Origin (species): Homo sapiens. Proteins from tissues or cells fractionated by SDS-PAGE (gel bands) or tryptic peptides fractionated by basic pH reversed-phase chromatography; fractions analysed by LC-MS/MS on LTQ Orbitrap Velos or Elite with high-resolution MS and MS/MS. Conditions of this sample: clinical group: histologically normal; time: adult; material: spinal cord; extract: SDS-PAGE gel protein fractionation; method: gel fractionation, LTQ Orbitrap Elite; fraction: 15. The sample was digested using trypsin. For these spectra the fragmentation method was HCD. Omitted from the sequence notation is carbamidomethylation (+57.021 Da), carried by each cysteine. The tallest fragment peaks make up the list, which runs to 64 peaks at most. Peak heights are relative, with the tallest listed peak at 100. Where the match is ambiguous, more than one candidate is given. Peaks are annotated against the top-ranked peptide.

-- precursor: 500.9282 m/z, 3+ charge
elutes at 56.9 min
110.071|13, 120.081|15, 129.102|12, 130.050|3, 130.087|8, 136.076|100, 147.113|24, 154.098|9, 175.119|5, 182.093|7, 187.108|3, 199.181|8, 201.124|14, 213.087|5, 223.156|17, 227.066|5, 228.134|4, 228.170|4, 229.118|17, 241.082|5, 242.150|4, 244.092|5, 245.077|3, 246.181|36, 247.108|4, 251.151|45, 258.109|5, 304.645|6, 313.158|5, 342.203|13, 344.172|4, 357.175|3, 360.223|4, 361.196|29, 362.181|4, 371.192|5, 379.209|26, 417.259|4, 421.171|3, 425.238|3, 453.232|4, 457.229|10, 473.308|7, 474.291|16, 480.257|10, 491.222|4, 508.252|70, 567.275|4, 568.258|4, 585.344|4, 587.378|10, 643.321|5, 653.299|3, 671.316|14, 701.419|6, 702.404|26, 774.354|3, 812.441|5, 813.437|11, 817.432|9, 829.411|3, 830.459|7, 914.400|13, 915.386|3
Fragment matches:
147.11,y1+
246.18,y2+
474.29,y4+
587.38,y5+
702.40,y6+
830.46,y7+
251.15,b2+
379.21,b3+
508.25,b4+
671.32,b5+
914.40,b7+
129.10,y1-H2O+
130.09,y1-NH3+
228.17,y2-H2O+
813.44,y7-NH3+
361.20,b3-H2O+
362.18,b3-NH3+
491.22,b4-NH3+
653.30,b5-H2O+
223.16,a2+
480.26,a4+
643.32,a5+
201.12,internal-DL-CO
229.12,internal-DL
242.15,internal-LQ
244.09,internal-QD
258.11,internal-QE
342.20,internal-DLL
357.18,internal-QDL
371.19,internal-LQE
421.17,internal-QEY
457.23,internal-DLLN(+0.98)
110.07,imm. H
136.08,imm. Y
Sequence: HLQEYQDLLN(+0.98)VK (0.99)
Monoisotopic mass: 1499.7620 Da | Share of listed intensity explained: 79% | Taxon: Homo sapiens | Residues the ladder does not order: H1-L2, L9-N10